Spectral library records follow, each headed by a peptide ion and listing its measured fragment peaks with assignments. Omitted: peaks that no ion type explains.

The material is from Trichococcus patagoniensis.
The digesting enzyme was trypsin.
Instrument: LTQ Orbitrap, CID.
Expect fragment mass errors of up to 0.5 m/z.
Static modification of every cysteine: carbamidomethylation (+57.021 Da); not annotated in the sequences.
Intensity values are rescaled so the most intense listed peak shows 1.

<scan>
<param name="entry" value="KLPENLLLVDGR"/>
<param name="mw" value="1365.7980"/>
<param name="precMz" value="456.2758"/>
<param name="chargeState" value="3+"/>
<mz>339.31 347.47 395.99 446.49 510.66 619.83 695.31 808.37</mz>
<intensity>0.11 0.51 0.12 1.00 0.61 0.19 0.33 0.21</intensity>
<ann>"b3" "y3" "b7-H2O++" "y4" "b9++" "y11++" "b6" "b7"</ann>
</scan>
Confidence in the match: 95%

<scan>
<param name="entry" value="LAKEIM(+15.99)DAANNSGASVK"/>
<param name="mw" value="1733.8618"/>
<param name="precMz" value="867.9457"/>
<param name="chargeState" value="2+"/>
<mz>442.16 461.07 555.18 662.22 702.13 703.02 775.82 811.41 817.13 818.15 847.32 848.48 858.96 888.19 889.28 900.21 918.20 919.18 959.25 1015.21 1016.20 1033.19 1034.25 1162.33 1180.24 1181.25 1187.25 1256.37 1274.28 1293.27 1294.35 1402.32 1404.41 1405.44 1422.37 1423.32 1570.51 1588.49</mz>
<intensity>0.15 0.07 0.21 0.12 0.26 0.06 1.00 0.21 0.52 0.10 0.52 0.09 0.43 0.16 0.04 0.03 0.79 0.16 0.25 0.03 0.05 0.51 0.08 0.06 0.80 0.12 0.14 0.04 0.10 0.54 0.09 0.11 0.06 0.06 0.50 0.14 0.04 0.14</intensity>
<ann>"b4" "y5" "b5" "y7" "b6" "b6 M+1" "y15++" "y16++" "b7" "b7 M+1" "y9" "y9 M+1" "precursor-H2O++" "b8" "b8 M+1" "y10-H2O" "y10" "y10 M+1" "b9" "y11-H2O" "y11-NH3" "y11" "y11 M+1" "y12-H2O" "y12" "y12 M+1" "b11" "b12-H2O" "b12" "y13" "y13 M+1" "b14" "y14-H2O" "y14-NH3" "y14" "y14 M+1" "b16-H2O" "b16"</ann>
</scan>
Confidence in the match: 99%